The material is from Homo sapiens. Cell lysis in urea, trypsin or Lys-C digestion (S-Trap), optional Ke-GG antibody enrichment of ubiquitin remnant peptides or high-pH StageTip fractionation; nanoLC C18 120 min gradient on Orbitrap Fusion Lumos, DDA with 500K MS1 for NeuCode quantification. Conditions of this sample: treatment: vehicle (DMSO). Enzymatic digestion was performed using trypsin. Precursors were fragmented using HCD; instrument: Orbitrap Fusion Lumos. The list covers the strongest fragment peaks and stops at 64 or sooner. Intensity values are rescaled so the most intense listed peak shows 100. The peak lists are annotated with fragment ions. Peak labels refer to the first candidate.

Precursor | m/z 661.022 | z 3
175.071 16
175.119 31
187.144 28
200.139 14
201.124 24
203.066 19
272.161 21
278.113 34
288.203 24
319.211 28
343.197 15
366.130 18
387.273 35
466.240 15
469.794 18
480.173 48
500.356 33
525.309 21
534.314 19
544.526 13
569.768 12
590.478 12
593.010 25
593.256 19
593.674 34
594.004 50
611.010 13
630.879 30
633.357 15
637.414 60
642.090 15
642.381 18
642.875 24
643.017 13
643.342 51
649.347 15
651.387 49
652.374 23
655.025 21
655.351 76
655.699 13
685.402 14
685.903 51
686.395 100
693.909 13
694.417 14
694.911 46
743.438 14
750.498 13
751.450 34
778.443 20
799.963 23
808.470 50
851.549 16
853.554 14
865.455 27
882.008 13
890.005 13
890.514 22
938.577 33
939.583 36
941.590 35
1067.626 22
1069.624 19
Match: none found
Precursor neutral mass: 1980.044 Da